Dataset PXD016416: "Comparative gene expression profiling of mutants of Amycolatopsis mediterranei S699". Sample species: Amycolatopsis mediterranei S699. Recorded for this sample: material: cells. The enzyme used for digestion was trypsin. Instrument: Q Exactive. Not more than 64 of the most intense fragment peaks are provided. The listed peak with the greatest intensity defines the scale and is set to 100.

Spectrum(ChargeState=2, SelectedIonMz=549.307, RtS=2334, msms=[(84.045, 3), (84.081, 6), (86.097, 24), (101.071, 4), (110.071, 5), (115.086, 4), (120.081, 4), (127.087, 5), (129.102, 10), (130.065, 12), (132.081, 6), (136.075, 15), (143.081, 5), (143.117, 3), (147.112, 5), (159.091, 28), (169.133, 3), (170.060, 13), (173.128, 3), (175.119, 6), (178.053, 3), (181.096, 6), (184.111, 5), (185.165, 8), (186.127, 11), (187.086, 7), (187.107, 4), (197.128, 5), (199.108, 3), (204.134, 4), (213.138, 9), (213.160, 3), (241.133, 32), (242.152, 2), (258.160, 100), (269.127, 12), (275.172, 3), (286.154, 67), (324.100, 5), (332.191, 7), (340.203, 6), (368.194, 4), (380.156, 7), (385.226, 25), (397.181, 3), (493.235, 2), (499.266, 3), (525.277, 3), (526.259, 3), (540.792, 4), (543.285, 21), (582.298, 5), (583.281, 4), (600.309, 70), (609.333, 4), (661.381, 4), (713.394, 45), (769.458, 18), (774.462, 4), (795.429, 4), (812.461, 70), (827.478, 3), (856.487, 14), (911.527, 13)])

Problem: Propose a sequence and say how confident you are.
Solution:
* WVVLGPNGAGK [0.99]

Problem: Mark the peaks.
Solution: 84.08 Imm-K-17, 86.10 Imm-L/I, 129.10 y1-18, 147.11 y1, 159.09 Imm-W, 185.17 internal VL-28, 187.11 y2-17, 204.13 y2, 213.16 internal VL, 258.16 a2, 275.17 y3, 286.15 b2, 332.19 y4, 385.23 b3, 397.18 internal PNGAG, 526.26 y6-17, 540.79 precursor-17(2+), 543.29 y6, 583.28 y7-17, 600.31 y7, 713.39 y8, 795.43 y9-17, 812.46 y9, 911.53 y10

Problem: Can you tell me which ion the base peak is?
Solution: m/z 258.160 is due to a2, that is, the first 2 residues (WV), charge 1+, minus CO.

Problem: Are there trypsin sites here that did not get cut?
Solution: None.

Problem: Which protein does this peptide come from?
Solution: Molybdenum ABC transporter ATPase (RAM_08190, A0A9R0NT07), residues 43 to 53.